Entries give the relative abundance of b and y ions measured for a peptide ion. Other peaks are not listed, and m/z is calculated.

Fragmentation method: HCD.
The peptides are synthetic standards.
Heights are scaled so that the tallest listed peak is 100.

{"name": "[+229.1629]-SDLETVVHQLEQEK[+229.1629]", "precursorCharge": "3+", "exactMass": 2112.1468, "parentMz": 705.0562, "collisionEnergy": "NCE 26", "mz": [376.276,505.318,555.803,570.814,619.833,633.377,676.375,740.896,762.419,804.925,874.472,875.504,973.540,1003.562], "height": [20,20,60,60,100,40,80,60,60,20,20,60,40,20], "ion": ["y1","y2","b8++","y7++","b9++","y3","b10++","b11++","y4","b12++","b6","y5","b7","y6"]}

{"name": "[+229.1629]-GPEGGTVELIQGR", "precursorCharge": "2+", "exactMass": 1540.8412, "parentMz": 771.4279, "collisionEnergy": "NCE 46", "mz": [175.119,232.140,287.192,360.199,384.244,473.283,513.287,570.308,586.367,627.330,628.336,715.410,728.378,814.478,827.446,915.526,956.489,972.547,1029.569,1069.573,1158.611,1255.664], "height": [100,42,85,35,8,21,48,19,44,31,5,9,70,7,31,2,59,4,17,9,2,4], "ion": ["y1","y2","b1","y3","b2","y4","b3","b4","y5","b5","y12++","y6","b6","y7","b7","y8","b8","y9","y10","b9","y11","y12"]}

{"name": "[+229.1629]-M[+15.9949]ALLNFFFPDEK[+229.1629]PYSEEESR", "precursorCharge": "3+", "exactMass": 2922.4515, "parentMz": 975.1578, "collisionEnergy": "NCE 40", "mz": [175.119,262.151,377.206,391.194,448.243,520.236,561.327,649.279,674.411,677.346,736.311,741.867,788.454,799.381,847.907,899.374,921.441,935.522,964.523,994.976,996.427,1068.510,1082.591,1125.531,1274.134,1353.685,1482.727,1597.754,1694.807,1841.875], "height": [33,71,18,24,19,27,30,8,17,22,18,59,40,4,40,10,15,17,2,6,100,6,3,6,3,15,20,6,28,5], "ion": ["y1","y2","b1","y3","b2","y4","b3","y5","b4","y9++","y6","y10++","b5","y11++","y12++","y7","y13++","b6","b12++","y14++","y8","y15++","b7","y16++","y19++","y9","y10","y11","y12","y13"]}

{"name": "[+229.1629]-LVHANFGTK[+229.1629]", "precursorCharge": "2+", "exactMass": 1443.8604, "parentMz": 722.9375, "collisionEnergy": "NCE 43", "mz": [343.254,376.276,442.323,477.323,534.345,579.382,650.419,681.413,764.462,795.456,866.493,911.530,968.552,1003.552,1102.621], "height": [100,24,59,6,27,32,14,19,12,18,21,4,2,8,2], "ion": ["b1","y1","b2","y2","y3","b3","b4","y4","b5","y5","y6","b6","b7","y7","y8"]}

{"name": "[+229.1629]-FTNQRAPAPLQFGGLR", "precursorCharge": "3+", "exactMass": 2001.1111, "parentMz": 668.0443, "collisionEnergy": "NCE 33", "mz": [175.119,438.748,558.312,727.409,887.510,1055.600], "height": [50,100,50,50,50,50], "ion": ["y1","b5++","b8++","b11++","y8","y10"]}

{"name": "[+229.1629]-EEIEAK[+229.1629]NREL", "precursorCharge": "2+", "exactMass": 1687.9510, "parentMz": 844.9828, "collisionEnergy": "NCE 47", "mz": [359.213,417.246,488.255,531.289,544.817,579.842,601.339,730.382,801.419,959.584,1088.626,1201.710,1330.753], "height": [71,9,100,10,5,7,32,49,17,26,9,12,5], "ion": ["b1","y3","b2","y4","y7++","b6++","b3","b4","b5","y6","y7","y8","y9"]}

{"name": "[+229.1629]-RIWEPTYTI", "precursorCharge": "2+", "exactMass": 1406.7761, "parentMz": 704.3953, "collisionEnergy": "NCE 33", "mz": [132.102,233.150,386.271,396.213,407.742,456.269,506.793,588.324,594.313,638.848,685.435,814.477,1012.578,1175.641], "height": [12,54,12,9,31,22,61,99,19,100,11,49,31,23], "ion": ["y1","y2","b1","y3","b4++","b5++","b6++","b7++","y5","b8++","b3","b4","b6","b7"]}